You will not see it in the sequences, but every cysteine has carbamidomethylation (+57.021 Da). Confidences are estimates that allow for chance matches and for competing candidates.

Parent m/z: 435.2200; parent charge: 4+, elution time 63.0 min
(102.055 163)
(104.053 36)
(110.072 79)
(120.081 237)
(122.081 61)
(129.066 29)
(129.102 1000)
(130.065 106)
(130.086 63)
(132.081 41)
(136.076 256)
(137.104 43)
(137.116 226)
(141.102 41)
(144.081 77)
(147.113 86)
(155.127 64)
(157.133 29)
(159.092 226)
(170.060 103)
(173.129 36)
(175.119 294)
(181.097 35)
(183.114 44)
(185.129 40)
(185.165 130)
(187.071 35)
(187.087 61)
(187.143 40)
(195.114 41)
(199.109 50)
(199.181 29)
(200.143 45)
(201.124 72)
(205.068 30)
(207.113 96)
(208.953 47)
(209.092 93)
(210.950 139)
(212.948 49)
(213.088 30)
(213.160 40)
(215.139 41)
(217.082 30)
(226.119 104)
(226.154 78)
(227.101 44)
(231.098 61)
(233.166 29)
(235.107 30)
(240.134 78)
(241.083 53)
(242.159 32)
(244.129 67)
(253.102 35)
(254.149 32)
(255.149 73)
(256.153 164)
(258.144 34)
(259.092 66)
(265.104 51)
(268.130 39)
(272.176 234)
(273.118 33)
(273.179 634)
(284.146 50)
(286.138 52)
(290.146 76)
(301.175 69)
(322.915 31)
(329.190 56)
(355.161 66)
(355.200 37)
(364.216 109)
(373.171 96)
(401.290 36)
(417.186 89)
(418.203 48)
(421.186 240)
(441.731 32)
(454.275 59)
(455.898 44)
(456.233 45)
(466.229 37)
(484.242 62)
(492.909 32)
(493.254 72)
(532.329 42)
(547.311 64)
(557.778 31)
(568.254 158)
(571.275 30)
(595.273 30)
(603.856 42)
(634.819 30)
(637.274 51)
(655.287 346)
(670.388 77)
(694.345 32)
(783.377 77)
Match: DKEPKEEVKSFMDR
Probability: 99%
Chemical formula: C74H120N20O26S | Calculated monoisotopic mass: 1736.8403 Da | Backbone bonds with an ion: 10 of 13 | Measured neutral mass: 1736.851 Da | Order not shown by the fragments: D1-K2, K5-E7
Peak assignments:
y5+ 655.287
y1+ 175.119
y3+ 421.186
immonium F 120.081
immonium E 102.055
y4+ 568.254
b2-H2O+ 226.119
b3+ 373.171
y6+ 783.377
y2+ 290.146
b2+ 244.129
b3-H2O+ 355.161
internal EPKE 484.242
b3++ 187.087
b7+++ 286.138
y5-H2O+ 637.274
y11+++ M+1 456.233
b2-NH3+ 227.101
y11+++ 455.898
internal KEP 355.200
immonium M 104.053
y2-NH3+ 273.118
y7++ 441.731
y10++ 634.819

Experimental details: Sample source (organism): Homo sapiens. Proteolytic enzyme: trypsin. Fragmentation = HCD.